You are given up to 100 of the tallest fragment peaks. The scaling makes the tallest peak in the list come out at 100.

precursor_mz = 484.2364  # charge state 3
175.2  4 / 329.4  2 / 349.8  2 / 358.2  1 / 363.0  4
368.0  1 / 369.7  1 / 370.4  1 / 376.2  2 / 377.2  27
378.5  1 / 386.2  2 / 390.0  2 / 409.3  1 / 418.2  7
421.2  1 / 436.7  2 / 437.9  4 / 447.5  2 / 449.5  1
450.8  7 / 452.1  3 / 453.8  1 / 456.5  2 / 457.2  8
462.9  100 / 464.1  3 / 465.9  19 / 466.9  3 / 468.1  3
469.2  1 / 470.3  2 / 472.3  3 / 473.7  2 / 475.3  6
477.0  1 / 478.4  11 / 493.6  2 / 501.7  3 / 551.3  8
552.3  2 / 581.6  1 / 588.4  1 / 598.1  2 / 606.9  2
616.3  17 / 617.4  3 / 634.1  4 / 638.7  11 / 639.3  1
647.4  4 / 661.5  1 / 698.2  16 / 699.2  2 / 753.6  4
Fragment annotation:
mz,ion
175.2,y1+
349.8,y5++
377.2,b5++
418.2,y6++
450.8,b6++
478.4,prec-H2O+++
551.3,y4+
552.3,y4+ 13C
616.3,b4+
617.4,b4+ 13C
638.7,b9++
698.2,y5+
699.2,y5+ 13C
753.6,b5+
ID: (+229.16)-GLSEHFNM(+15.99)DR
Match confidence: very strong
PTMs: a TMT 6/10/11-plex tag on the N-terminus and oxidation on M8
Monoisotopic mass: 1449.6874 Da
Source protein: Serine palmitoyltransferase 1 (LCB1, P25045)
Observed mass: 1449.687 Da

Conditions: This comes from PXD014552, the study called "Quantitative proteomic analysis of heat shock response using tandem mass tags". The sample originates from Saccharomyces cerevisiae. Sample details: run type: fraction series; method: TMT 2-plex, multinotch SPS-MS3, Orbitrap Fusion; fraction: super-fraction 11. The fragment scans are low resolution (about ±0.5 m/z).